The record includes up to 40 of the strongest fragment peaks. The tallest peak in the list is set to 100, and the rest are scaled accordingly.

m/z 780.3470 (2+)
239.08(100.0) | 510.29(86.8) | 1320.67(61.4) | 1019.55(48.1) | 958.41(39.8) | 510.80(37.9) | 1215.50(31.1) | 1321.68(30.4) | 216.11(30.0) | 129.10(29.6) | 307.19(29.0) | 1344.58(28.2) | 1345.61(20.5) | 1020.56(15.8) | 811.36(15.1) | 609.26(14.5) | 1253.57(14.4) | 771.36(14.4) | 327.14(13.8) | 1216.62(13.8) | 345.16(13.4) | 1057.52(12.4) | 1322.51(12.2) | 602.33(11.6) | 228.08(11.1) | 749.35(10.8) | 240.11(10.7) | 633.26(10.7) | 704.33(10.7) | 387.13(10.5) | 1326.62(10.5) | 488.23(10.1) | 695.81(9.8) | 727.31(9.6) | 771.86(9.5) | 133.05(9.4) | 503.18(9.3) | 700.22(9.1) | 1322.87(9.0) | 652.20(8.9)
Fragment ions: 307.19: y2 +C[Carbamidomethyl]K | 811.36: y6 | 958.41: y7 +F | 1057.52: y8 +V | 1215.50: y10 +GT | 1344.58: y11 +E | 216.11: b2 +SK | 345.16: b3 +E | 503.18: b5 +GT | 602.33: b6 +V | 749.35: b7 +F | 1253.57: b11 | 129.10: y1-H2O | 633.26: y5-H2O | 1326.62: y11-H2O | 327.14: b3-H2O | 1019.55: b9-H2O | 510.29: b9-H2O²⁺ | 771.36: prec-H2O²⁺ | 1020.56: b9-H2O+i | 1216.62: y10+i | 1345.61: y11+i
Ranked matches:
1. SKEGTVFC[Carbamidomethyl]QTDC[Carbamidomethyl]K (confident, 99%)
Modifications: carbamidomethylation on C8 and carbamidomethylation on C12; Molecular formula: C63H102N18O24S2; Precursor mass error: +2.5 ppm; Intensity explained: 58%; Bonds covered: 6 of 12; Source protein: Zn-dependent hydrolase of the beta-lactamase fold-like protein (Nmar_0163, A9A1T8); Position in protein: 137-149; Observed mass: 1558.679 Da; Order not shown by the fragments: S1-K2, G4-T5, C8-D11, C12-K13

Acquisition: Sample from Nitrosopumilus maritimus SCM1. Protease for the digest: trypsin. The experiment used Orbitrap Fusion as its mass spectrometer. MS2 resolution: low (0.5 m/z tolerance).